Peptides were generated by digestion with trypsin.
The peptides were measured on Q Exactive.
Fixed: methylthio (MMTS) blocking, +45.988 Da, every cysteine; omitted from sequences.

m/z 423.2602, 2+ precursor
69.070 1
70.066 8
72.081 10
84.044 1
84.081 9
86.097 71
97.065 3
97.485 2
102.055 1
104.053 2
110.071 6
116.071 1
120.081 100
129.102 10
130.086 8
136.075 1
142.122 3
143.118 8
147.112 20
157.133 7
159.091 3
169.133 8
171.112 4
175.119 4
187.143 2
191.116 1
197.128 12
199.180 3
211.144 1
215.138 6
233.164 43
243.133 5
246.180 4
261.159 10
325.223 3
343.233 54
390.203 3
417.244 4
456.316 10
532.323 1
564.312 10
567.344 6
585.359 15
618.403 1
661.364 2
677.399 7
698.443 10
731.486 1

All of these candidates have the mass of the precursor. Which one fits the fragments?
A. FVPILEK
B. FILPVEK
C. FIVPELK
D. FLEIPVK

The answer is FLEIPVK, option D. Matching b and y ions: 2 for A, 4 for B, 4 for C and 8 for D.

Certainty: 0.99
Fragment annotation: 70.07: imm P | 72.08: imm V | 84.04: imm E-H2O | 84.08: imm K-NH3 | 86.10: imm L/I | 102.06: imm E | 120.08: imm F | 129.10: y1-H2O | 130.09: y1-NH3 | 147.11: y1 | 169.13: int PV-CO | 197.13: int PV | 211.14: int IP | 215.14: int LE-CO | 233.16: a2 | 243.13: int LE | 246.18: y2 | 261.16: b2 | 325.22: y3-H2O | 343.23: y3 | 390.20: b3 | 456.32: y4 | 567.34: y5-H2O | 585.36: y5 | 698.44: y6